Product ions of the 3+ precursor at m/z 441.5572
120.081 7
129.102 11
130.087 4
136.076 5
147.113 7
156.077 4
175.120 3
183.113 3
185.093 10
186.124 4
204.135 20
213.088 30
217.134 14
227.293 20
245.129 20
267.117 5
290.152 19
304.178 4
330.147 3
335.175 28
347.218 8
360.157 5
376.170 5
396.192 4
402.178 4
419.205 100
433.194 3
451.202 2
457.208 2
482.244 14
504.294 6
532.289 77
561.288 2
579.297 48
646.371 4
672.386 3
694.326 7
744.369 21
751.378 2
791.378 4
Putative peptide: RFDLPDPFMGK (prob. 0.99)
Mods: none; Calculated mass: 1321.6489 Da; Explained intensity: 88%; Observed mass: 1321.650 Da
Peak identities: {"419.205": "b(3)", "532.289": "b(4)", "579.297": "y(5)", "213.088": "int. PD", "335.175": "y(3)", "744.369": "b(6)", "204.135": "y(2)", "245.129": "int. PF", "290.152": "y(5)(2+)", "482.244": "y(4)", "217.134": "int. PF-CO", "129.102": "y(1)-H2O", "185.093": "int. PD-CO", "147.113": "y(1)", "694.326": "y(6)", "120.081": "F immonium", "504.294": "a(4)", "376.170": "int. PFM", "360.157": "int. DPF", "186.124": "y(2)-H2O", "791.378": "y(7)", "130.087": "y(1)-NH3", "396.192": "y(7)(2+)", "304.178": "b(2)", "402.178": "b(3)-NH3", "433.194": "int. PFMG", "457.208": "int. PDPF"}

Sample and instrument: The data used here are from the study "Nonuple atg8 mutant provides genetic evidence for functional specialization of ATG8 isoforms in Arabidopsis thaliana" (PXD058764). Taxon: Arabidopsis thaliana. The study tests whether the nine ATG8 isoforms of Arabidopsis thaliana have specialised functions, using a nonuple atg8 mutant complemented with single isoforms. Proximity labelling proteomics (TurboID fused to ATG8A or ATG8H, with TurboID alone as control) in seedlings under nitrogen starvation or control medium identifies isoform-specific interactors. Cleaved with trypsin. Run on Orbitrap Exploris 480, fragmented with HCD.